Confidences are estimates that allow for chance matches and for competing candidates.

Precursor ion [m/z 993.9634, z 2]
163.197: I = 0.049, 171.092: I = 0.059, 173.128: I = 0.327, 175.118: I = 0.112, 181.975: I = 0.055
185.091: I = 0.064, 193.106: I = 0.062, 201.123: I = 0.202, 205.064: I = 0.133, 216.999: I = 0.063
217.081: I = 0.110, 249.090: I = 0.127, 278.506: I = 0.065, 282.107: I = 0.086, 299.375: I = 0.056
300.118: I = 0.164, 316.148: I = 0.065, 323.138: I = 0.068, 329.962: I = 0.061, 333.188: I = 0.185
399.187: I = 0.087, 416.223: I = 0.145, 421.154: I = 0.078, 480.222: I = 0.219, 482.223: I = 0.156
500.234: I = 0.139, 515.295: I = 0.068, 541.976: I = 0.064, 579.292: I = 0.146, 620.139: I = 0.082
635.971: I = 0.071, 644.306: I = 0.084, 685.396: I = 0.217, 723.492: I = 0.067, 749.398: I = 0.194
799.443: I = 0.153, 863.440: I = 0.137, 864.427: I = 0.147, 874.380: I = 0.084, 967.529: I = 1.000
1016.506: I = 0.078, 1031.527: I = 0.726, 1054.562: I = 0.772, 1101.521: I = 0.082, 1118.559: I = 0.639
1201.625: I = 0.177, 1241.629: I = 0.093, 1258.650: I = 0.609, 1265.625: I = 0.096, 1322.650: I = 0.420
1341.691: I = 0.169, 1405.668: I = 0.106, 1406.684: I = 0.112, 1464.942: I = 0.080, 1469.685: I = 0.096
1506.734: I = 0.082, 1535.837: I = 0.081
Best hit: SIDTTM(+15.99)GFSPANGLVM(+15.99)GTR
Reliability: 99%
Monoisotopic mass: 1985.9187 Da; Bond coverage: 13 of 18; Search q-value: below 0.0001; Source protein: Acetate kinase (ackA, A5FE24); Species: Flavobacterium johnsoniae; Order not fixed by the main ion series: S1-I2, P10-A11, G13-L14, G17-T18
Marked peaks: 173.128 a2, 175.118 y1, 201.123 b2, 316.148 b3, 333.188 y3, 399.187 b4-H2O, 416.223 y4-CH4SO, 480.222 y4, 500.234 b5-H2O, 515.295 y5-CH4SO, 579.292 y5, 685.396 y7-CH4SO, 749.398 y7, 799.443 y8-CH4SO, 863.440 y8, 967.529 y10-CH4SO, 1031.527 y10, 1054.562 y11-CH4SO, 1118.559 y11, 1201.625 y12-CH4SO, 1258.650 y13-CH4SO, 1265.625 y12, 1322.650 y13, 1469.685 y14, 1506.734 y15-CH4SO

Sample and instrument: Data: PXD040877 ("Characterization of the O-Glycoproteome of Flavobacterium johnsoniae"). Source species: Flavobacterium johnsoniae UW101. Sample details: strain: UW101; extract: SDS-PAGE gel bands, trypsin digest. Digested with trypsin. The peptides were measured on Orbitrap Fusion Lumos.